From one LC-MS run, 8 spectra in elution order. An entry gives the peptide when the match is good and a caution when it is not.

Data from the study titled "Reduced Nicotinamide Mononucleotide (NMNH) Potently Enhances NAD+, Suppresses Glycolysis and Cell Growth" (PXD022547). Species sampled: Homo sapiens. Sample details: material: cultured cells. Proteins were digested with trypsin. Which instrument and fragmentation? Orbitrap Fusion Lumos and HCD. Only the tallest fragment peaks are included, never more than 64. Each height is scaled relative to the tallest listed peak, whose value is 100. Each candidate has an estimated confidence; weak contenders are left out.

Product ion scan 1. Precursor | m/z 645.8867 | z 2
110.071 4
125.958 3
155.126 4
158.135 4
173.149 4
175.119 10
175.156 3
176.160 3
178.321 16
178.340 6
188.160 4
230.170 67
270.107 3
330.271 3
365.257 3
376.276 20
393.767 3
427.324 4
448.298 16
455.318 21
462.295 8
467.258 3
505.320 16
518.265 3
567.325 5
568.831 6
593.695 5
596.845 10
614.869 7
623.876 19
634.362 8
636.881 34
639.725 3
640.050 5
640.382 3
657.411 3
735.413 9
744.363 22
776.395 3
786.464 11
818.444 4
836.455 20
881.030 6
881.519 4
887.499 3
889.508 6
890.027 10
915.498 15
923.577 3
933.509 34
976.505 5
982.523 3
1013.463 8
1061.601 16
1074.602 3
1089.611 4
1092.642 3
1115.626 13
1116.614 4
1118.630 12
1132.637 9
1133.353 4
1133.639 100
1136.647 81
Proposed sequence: K(+229.16)PTTEEK(+229.16) (confidence 0.85)
Mass error: -0.6 ppm; Share of listed intensity explained: 37%; Protein's organism: Homo sapiens
Annotated peaks: 376.276 y1 | 505.320 y2 | 634.362 y3 | 735.413 y4 | 836.455 y5 | 933.509 y6 | 467.258 y6 2+ | 455.318 b2 | 657.411 b4 | 786.464 b5 | 915.498 b6 | 818.444 y5-H2O | 640.382 b4-NH3 | 330.271 a1 | 427.324 a2 | 887.499 a6 | 636.881 prec-H2O 2+ | 230.170 tag ion

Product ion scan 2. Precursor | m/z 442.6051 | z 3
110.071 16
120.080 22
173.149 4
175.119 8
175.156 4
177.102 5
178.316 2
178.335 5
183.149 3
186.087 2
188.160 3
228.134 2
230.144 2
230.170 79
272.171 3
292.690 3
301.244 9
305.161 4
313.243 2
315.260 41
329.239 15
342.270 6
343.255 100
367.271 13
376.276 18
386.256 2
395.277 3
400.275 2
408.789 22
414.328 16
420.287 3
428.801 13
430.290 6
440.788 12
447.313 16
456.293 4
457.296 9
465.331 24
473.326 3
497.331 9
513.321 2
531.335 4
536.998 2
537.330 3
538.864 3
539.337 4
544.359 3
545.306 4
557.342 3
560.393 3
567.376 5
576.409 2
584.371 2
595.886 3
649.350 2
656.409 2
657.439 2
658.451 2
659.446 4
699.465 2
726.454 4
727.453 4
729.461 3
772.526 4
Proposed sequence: AGGFLM(+15.99)K(+229.16)K(+229.16) (confidence 0.75)
Annotated peaks: 376.276 y1 | 367.271 y2 2+ | 440.788 y3 2+ | 497.331 y4 2+ | 186.087 b3 | 408.789 y3-CH4SO 2+ | 465.331 y4-CH4SO 2+ | 120.080 imm(F) | 230.170 tag ion

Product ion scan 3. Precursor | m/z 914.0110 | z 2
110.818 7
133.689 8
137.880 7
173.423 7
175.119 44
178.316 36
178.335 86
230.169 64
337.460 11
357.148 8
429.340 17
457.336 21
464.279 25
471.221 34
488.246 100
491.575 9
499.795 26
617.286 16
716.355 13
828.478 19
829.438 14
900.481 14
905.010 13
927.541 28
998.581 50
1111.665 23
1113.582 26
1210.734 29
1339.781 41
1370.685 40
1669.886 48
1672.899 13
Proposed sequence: K(+229.16)VGAENVAIVEPSER (confidence 0.80); (+229.16)-KVGAENVAIVEPSER (confidence 0.20)
Localization is not certain.
Protein's organism: Homo sapiens
Annotated peaks under the best match: 175.119 y1 | 488.246 y4 | 617.286 y5 | 716.355 y6 | 829.438 y7 | 900.481 y8 | 1113.582 y10 | 1370.685 y13 | 457.336 b2 | 828.478 b6 | 927.541 b7 | 464.279 b7 2+ | 998.581 b8 | 499.795 b8 2+ | 1111.665 b9 | 1210.734 b10 | 1339.781 b11 | 471.221 y4-NH3 | 429.340 a2 | 905.010 prec-H2O 2+ | 230.169 tag ion

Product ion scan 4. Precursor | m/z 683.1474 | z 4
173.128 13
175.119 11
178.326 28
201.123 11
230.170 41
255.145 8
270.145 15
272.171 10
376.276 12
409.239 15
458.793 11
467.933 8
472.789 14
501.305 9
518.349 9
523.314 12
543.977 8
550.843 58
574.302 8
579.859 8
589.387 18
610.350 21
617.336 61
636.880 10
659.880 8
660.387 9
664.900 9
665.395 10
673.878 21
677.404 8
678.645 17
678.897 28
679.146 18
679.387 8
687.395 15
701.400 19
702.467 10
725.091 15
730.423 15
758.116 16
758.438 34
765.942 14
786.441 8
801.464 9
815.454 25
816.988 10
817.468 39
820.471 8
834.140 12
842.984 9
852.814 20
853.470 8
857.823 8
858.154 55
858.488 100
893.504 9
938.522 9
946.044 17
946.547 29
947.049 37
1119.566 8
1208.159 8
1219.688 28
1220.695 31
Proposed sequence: (+229.16)-GYK(+229.16)HTLNQ(+0.98)IDSVK(+229.16)VWPR (confidence 0.70); (+229.16)-GYK(+229.16)HTLN(+0.98)QIDSVK(+229.16)VWPR (confidence 0.30)
Localization is not certain.
Protein's organism: Bos taurus
Annotated peaks under the best match: 175.119 y1 | 272.171 y2 | 550.843 y7 2+ | 664.900 y9 2+ | 786.441 y11 2+ | 842.984 y12 2+ | 893.504 y13 2+ | 472.789 b4 2+ | 523.314 b5 2+ | 579.859 b6 2+ | 636.880 b7 2+ | 701.400 b8 2+ | 467.933 b8 3+ | 815.454 b10 2+ | 543.977 b10 3+ | 725.091 b13 3+ | 758.116 b14 3+ | 255.145 y2-NH3 | 1220.695 b15-H2O 2+ | 678.645 prec-H2O 4+ | 678.897 prec-NH3 4+ | 230.170 tag ion | 665.395 y9 2+ M+1 | 679.146 prec-NH3 4+ M+1

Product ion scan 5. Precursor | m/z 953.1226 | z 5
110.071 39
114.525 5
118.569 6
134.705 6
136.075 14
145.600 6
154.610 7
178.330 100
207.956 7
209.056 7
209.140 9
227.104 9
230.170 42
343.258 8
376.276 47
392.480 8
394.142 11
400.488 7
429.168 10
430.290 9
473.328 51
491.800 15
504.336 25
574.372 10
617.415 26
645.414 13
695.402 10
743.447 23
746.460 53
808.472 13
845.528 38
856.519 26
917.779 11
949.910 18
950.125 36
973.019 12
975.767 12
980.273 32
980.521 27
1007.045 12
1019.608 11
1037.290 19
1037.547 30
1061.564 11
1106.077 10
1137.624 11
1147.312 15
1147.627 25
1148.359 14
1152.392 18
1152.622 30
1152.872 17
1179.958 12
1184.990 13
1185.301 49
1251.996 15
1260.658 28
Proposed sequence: (+229.16)-LSLAEIYEQEYIK(+229.16)LNQQK(+229.16)TAEEENPEHVEIQK(+229.16) selected as M+1 (confidence 0.90)
Share of listed intensity explained: 34%; Protein's organism: Homo sapiens
Annotated peaks: 376.276 y1 | 504.336 y2 | 617.415 y3 | 746.460 y4 | 845.528 y5 | 491.800 y6 2+ | 343.258 b1 | 430.290 b2 | 743.447 b5 | 856.519 b6 | 1019.608 b7 | 1184.990 b24 3+ | 110.071 imm(H) | 136.075 imm(Y) | 230.170 tag ion

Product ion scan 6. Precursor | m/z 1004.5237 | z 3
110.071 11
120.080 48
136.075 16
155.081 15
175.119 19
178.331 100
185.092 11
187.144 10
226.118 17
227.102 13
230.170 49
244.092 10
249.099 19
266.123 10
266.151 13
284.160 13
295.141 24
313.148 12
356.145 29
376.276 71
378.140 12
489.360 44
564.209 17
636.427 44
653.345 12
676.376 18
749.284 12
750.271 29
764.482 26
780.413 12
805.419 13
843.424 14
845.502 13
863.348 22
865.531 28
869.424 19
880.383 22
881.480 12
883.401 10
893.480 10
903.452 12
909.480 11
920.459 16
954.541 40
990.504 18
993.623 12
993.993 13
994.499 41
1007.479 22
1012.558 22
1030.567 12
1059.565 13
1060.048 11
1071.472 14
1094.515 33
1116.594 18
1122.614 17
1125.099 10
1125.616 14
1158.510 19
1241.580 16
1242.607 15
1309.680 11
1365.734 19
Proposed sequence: GQLTTDQVFPYPSVLNEEQTQFLK(+229.16) (confidence 0.90)
Mass error: +0.1 ppm; Share of listed intensity explained: 34%; Protein's organism: Homo sapiens
Annotated peaks: 376.276 y1 | 489.360 y2 | 636.427 y3 | 764.482 y4 | 865.531 y5 | 1122.614 y7 | 1365.734 y9 | 881.480 y13 2+ | 843.424 b8 | 990.504 b9 | 1125.616 y17-H2O 2+ | 266.151 internal-PSV-H2O | 284.160 internal-PSV | 120.080 imm(F) | 136.075 imm(Y) | 230.170 tag ion

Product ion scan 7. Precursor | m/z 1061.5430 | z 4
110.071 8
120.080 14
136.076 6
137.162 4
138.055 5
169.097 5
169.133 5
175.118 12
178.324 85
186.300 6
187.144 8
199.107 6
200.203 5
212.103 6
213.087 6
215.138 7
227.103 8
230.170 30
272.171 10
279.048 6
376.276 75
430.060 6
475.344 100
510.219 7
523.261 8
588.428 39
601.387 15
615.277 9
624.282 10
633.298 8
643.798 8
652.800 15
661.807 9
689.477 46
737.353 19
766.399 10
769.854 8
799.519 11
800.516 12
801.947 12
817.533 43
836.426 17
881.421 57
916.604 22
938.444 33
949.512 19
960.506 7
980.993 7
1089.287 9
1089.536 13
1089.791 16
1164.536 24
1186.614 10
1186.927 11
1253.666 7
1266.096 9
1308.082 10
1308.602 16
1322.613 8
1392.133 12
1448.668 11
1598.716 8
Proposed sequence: (+229.16)-TYGNTDGPETGFSAIDTDERNSGPALTESLVQTLVK(+229.16) selected as M+1 (confidence 0.90)
Share of listed intensity explained: 58%; Protein's organism: Homo sapiens
Annotated peaks: 376.276 y1 | 475.344 y2 | 588.428 y3 | 689.477 y4 | 817.533 y5 | 916.604 y6 | 766.399 b5 | 881.421 b6 | 938.444 b7 | 1164.536 b9 | 1322.613 b11 | 1308.082 b23 2+ | 1392.133 b25 2+ | 1448.668 b26 2+ | 799.519 y5-H2O | 1598.716 b29-NH3 2+ | 169.097 internal-PA | 187.144 internal-LT-CO | 199.107 internal-PE-CO | 215.138 internal-LT | 227.103 internal-PE | 120.080 imm(F) | 136.076 imm(Y) | 230.170 tag ion | 800.516 y5-H2O M+1

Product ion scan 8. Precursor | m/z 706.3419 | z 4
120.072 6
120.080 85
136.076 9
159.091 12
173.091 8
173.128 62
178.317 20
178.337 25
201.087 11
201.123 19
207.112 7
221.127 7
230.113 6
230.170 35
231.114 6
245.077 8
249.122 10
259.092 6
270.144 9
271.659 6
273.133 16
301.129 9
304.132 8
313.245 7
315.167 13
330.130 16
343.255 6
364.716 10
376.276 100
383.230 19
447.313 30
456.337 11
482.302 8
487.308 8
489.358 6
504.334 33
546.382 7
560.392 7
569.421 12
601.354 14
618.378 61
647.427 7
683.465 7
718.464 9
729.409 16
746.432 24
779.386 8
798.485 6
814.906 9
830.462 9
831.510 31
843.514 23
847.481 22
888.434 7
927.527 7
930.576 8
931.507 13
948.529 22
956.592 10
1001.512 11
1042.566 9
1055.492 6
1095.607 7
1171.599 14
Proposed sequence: SLNWSSFVDNTFAEEFTTQNQK(+229.16) (confidence 0.90)
Mass error: -0.5 ppm; Share of listed intensity explained: 62%; Protein's organism: Homo sapiens
Annotated peaks: 376.276 y1 | 504.334 y2 | 618.378 y3 | 746.432 y4 | 847.481 y5 | 948.529 y6 | 1095.607 y7 | 201.123 b2 | 315.167 b3 | 487.308 y2-NH3 | 601.354 y3-NH3 | 729.409 y4-NH3 | 830.462 y5-NH3 | 931.507 y6-NH3 | 173.128 a2 | 173.091 internal-AE-CO | 201.087 internal-AE | 221.127 internal-TF-CO | 230.113 internal-TQ | 231.114 internal-TF-H2O | 249.122 internal-TF | 259.092 internal-EE | 273.133 internal-NW-CO | 301.129 internal-NW | 330.130 internal-AEE | 120.080 imm(F) | 159.091 imm(W) | 230.170 tag ion